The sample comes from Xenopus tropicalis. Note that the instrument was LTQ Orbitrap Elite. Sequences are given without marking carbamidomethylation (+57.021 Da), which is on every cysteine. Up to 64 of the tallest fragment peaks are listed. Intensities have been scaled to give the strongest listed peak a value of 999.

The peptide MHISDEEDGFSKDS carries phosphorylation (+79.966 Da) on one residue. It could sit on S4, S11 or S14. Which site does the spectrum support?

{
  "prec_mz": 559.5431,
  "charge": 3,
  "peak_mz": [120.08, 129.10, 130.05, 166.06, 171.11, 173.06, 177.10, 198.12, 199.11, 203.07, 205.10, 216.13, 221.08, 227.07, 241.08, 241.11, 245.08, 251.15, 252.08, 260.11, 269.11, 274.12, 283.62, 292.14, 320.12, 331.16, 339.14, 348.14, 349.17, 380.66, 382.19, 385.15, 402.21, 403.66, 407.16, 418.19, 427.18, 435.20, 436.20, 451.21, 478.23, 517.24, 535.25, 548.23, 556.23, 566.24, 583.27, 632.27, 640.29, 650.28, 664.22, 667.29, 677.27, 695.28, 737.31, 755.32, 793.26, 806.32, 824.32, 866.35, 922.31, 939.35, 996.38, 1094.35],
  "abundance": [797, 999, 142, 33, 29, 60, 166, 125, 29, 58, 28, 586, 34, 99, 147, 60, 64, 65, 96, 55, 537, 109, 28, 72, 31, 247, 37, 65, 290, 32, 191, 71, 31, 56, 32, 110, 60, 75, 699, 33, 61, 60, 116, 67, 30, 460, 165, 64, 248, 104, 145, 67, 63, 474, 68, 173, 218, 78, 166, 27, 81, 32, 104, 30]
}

Position of the modification: S4. Written out: MHIS(+79.97)DEEDGFSKDS. The site that agrees with y4 at 436.20, y6 at 640.29 and b6 at 793.26 is S4 and not S11. The evidence from y3 at 349.17, y4 at 436.20 and y6 at 640.29 fits S4 and not S14.

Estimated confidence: 99%
Peaks accounted for: 221.08 y2 | 349.17 y3 | 436.20 y4 | 583.27 y5 | 292.14 y5(2+) | 640.29 y6 | 755.32 y7 | 269.11 b2 | 382.19 b3 | 664.22 b5 | 793.26 b6 | 922.31 b7 | 1094.35 b9 | 203.07 y2-H2O | 331.16 y3-H2O | 418.19 y4-H2O | 737.31 y7-H2O | 866.35 y8-H2O | 451.21 b4-H3PO4 | 566.24 b5-H3PO4 | 283.62 b5-H3PO4(2+) | 695.28 b6-H3PO4 | 348.14 b6-H3PO4(2+) | 824.32 b7-H3PO4 | 939.35 b8-H3PO4 | 241.11 a2 | 173.06 internal DG | 177.10 internal GF-CO | 198.12 internal SK-H2O | 205.10 internal GF | 216.13 internal SK | 227.07 internal DE-H2O | 245.08 internal DE | 251.15 internal HI | 320.12 internal DGF | 407.16 internal DGFS | 478.23 internal FSKD | 120.08 imm F